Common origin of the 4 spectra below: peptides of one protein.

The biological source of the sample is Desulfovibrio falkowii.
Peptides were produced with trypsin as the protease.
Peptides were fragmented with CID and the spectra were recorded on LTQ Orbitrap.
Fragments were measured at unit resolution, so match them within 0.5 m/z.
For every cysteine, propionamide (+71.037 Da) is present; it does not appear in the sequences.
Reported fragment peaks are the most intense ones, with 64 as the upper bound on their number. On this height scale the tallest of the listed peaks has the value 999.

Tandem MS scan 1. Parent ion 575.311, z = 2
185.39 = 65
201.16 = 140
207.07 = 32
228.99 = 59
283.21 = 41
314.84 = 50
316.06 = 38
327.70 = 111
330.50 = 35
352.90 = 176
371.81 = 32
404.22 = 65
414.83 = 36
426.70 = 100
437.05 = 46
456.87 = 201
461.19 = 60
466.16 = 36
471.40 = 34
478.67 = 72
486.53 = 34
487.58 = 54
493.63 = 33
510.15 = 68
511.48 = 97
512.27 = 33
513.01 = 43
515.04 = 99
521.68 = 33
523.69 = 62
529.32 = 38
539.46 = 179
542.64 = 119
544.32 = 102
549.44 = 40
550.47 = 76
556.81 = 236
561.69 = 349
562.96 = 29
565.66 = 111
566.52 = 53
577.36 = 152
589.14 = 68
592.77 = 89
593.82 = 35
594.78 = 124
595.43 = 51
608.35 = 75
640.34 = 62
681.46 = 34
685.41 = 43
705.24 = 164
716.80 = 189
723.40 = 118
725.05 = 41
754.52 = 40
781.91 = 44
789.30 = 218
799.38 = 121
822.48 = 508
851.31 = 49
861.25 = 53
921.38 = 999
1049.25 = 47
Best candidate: DIVVDFLNSK (confidence 0.98)
Annotation: [(201.16, "a2"), (228.99, "b2"), (461.19, "y4"), (608.35, "y5"), (705.24, "y6-H2O"), (723.40, "y6"), (822.48, "y7"), (921.38, "y8")]

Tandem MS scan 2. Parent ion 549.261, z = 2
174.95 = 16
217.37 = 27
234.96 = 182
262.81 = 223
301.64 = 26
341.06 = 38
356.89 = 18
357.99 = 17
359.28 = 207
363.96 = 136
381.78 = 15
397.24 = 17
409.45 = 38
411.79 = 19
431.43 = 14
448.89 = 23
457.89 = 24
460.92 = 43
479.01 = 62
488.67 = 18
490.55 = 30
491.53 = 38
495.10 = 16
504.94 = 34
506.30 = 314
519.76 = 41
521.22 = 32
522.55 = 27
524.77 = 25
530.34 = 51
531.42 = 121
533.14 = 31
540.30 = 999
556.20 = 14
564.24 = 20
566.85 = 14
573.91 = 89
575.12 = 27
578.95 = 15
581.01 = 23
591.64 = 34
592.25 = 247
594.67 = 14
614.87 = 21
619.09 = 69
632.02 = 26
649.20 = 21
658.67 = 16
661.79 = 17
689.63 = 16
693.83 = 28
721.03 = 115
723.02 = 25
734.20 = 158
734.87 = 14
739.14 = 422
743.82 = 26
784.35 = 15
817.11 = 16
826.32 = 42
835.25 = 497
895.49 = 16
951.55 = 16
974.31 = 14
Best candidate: DFTDLFPDK (confidence 0.99)
Annotation: [(234.96, "a2"), (262.81, "b2"), (341.06, "y3-H2O"), (359.28, "y3"), (363.96, "b3"), (460.92, "b4-H2O"), (479.01, "b4"), (506.30, "y4"), (540.30, "parent-H2O²⁺"), (573.91, "b5-H2O"), (592.25, "b5"), (619.09, "y5"), (721.03, "b6-H2O"), (734.20, "y6"), (739.14, "b6"), (835.25, "y7")]

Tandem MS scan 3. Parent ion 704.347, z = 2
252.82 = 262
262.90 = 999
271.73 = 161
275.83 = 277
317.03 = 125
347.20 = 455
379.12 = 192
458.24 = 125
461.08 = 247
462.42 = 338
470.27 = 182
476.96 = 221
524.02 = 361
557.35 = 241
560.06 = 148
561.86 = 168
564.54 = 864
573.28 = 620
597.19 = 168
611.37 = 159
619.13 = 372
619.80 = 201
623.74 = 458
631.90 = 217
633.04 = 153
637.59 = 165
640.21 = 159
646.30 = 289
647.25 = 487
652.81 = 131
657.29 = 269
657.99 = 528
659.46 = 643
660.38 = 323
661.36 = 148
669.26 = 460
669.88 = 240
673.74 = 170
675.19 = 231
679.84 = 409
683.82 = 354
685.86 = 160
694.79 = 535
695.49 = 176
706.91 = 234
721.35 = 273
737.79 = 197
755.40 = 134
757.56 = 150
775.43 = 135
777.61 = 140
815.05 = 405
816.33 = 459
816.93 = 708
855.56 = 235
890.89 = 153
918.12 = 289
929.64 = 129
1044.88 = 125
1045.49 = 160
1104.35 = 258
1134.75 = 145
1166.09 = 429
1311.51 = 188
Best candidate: DFTDLFPDKGPR (confidence 0.99)
Annotation: [(262.90, "b2"), (461.08, "b4-H2O"), (573.28, "y10²⁺"), (647.25, "y11²⁺"), (669.26, "y6"), (695.49, "parent-H2O²⁺"), (721.35, "b6-H2O"), (816.33, "y7"), (929.64, "y8")]

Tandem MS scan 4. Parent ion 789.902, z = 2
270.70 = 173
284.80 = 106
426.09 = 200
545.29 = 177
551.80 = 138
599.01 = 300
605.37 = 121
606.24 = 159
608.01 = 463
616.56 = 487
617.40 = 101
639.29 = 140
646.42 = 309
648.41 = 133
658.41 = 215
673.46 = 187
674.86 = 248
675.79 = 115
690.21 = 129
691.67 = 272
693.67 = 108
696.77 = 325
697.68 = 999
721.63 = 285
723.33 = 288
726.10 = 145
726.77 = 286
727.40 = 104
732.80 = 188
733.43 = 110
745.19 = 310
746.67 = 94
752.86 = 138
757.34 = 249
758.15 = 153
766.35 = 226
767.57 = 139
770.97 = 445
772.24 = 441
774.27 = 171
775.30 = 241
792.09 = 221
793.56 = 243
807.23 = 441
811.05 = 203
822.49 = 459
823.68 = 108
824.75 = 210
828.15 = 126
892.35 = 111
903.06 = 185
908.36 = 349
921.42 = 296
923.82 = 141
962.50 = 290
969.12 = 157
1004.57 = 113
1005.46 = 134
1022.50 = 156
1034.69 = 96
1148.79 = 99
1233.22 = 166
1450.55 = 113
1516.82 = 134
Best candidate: ADDKDIVVDFLNSK (confidence 0.99)
Annotation: [(545.29, "b5"), (616.56, "b11²⁺"), (639.29, "y11²⁺"), (658.41, "b6"), (673.46, "b12²⁺"), (696.77, "y12²⁺"), (723.33, "y6"), (757.34, "b7"), (758.15, "b7 iso1"), (822.49, "y7"), (823.68, "y7 iso1"), (921.42, "y8"), (1034.69, "y9")]

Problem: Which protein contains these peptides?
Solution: Dissimilatory sulfite reductase D family protein (Defa_28110, A0ABQ0EBZ1).

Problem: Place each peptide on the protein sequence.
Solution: ADDKDIVVDFLNSK (2-15), DIVVDFLNSK (6-15), DFTDLFPDK (26-34), DFTDLFPDKGPR (26-37).

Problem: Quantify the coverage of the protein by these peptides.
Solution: 26 of 78 residues (33%).